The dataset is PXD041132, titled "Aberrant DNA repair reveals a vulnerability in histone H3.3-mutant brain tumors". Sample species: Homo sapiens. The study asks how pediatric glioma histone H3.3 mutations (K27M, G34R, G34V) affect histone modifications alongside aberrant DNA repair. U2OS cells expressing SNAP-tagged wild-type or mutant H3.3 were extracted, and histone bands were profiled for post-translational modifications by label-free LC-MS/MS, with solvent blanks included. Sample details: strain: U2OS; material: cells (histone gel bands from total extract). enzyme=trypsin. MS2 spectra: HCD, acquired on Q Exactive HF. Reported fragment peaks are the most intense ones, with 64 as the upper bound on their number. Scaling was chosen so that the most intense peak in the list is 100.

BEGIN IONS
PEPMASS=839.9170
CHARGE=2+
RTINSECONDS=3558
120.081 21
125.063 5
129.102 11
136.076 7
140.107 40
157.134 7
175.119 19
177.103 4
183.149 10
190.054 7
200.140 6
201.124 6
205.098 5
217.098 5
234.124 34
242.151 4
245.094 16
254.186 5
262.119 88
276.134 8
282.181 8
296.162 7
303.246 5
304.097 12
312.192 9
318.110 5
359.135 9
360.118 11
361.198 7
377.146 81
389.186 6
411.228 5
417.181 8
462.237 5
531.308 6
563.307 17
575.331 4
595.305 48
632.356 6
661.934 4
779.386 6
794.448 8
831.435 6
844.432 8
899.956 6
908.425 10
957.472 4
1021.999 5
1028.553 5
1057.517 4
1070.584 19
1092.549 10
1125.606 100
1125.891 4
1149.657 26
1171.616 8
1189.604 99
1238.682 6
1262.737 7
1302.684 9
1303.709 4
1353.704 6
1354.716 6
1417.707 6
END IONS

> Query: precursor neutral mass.
1677.819 Da, the result of (m/z minus 1.00728) times 2.

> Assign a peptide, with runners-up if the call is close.
* NFDIPK(prop)EM(ox)TGIWR | 0.90

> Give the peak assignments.
immonium F 120.081
y1 175.119
a2 234.124
b2-NH3 245.094
int. PK(prop)-CO 254.186
b2 262.119
int. PK(prop) 282.181
b3-H2O 359.135
b3-NH3 360.118
y2 361.198
b3 377.146
y4 531.308
y9-CH4SO²⁺ 563.307
y9²⁺ 595.305
y5 632.356
y6 779.386
y7-CH4SO 844.432
y7 908.425
y8-CH4SO 1028.553
y8 1092.549
y9-CH4SO 1125.606
y9 1189.604
y10-CH4SO 1238.682
y10 1302.684
y11 1417.707

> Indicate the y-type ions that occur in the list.
y1, y2, y4, y5, y6, y7, y8, y9, y10 and y11.

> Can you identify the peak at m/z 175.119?
The peak at m/z 175.119 belongs to y1, i.e. the last residue (R), charge 1+.